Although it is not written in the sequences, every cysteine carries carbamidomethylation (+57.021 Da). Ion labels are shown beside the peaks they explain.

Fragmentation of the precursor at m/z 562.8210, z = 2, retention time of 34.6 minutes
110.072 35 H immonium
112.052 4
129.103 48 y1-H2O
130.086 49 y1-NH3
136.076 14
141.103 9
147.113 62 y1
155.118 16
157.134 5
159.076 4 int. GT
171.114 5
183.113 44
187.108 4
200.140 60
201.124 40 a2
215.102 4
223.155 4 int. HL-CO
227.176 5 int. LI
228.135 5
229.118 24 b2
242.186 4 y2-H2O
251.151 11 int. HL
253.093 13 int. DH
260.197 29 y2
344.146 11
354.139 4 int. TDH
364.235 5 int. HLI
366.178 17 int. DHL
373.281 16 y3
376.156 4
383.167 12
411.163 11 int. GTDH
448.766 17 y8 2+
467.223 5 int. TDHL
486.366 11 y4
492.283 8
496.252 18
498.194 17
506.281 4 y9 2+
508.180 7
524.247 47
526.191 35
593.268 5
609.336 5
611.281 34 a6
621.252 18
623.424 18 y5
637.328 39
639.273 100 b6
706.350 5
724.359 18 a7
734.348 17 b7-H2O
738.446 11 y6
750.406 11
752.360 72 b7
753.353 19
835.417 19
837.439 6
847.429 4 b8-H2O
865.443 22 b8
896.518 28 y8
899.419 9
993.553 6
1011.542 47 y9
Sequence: IDGTDHLILK (firm)
Elemental formula: C50H85N13O16 | Calculated monoisotopic mass: 1123.6237 Da | Mass error: +3.3 ppm | Bond coverage: 8 of 9 | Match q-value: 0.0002 | Neutral mass: 1123.627 Da | Stretches of unproven order: G3-T4

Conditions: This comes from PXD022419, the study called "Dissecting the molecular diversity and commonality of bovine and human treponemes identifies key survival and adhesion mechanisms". Sample details: organism: Treponema pedis; material: cell pellet. Cleavage enzyme: trypsin. The experiment used Q Exactive as its mass spectrometer.